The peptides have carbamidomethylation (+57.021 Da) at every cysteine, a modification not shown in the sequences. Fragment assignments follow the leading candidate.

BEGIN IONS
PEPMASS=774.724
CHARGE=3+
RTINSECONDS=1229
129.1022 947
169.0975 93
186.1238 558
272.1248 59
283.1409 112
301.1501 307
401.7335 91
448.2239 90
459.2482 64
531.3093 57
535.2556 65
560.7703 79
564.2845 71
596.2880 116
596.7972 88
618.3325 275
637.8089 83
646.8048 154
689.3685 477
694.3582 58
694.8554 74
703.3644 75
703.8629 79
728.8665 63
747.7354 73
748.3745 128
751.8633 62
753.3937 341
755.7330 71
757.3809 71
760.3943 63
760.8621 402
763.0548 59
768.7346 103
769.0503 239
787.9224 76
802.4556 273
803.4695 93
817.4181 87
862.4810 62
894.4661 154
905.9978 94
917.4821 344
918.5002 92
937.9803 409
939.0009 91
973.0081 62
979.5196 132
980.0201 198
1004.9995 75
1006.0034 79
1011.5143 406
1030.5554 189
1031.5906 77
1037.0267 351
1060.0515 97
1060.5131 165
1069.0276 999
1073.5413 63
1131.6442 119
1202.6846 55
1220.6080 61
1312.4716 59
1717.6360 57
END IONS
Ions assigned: 129.10 is y1-H2O; 169.10 is b2-NH3; 186.12 is b2; 283.14 is b3-H2O; 301.15 is b3; 401.73 is y7++; 448.22 is b4; 459.25 is y8++; 531.31 is y4; 535.26 is b5; 560.77 is b10++; 596.29 is b11++; 618.33 is y5; 637.81 is b12-H2O++; 646.80 is b12++; 689.37 is y6; 748.37 is b7; 751.86 is b14-H2O++; 753.39 is precursor-CH4SO+++; 760.86 is b14++; 768.73 is precursor-H2O+++; 769.05 is precursor-NH3+++; 802.46 is y7; 817.42 is b15++; 894.47 is y16++; 917.48 is y8; 937.98 is y17++; 979.52 is y18-CH4SO++; 980.02 is y18-CH4SO++ 13C; 1011.51 is y18++; 1030.56 is y9; 1037.03 is y19-CH4SO++; 1060.51 is y19-NH3++; 1069.03 is y19++
Proposed sequence: GKDFSGRPQM(+15.99)ATLDIASNNRK
Chance of being right: 99%
Chemical formula: C96H160N32O33S | Matched intensity: 79% | Backbone bonds with an ion: 13 of 20 | Taxon: Homo sapiens | Measured neutral mass: 2321.150 Da | Order not shown by the fragments: G1-K2, G6-R7, P8-M10, N18-K21

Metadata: The analysed material came from Homo sapiens. Digestion of the proteins employed trypsin. The fragments were produced by HCD.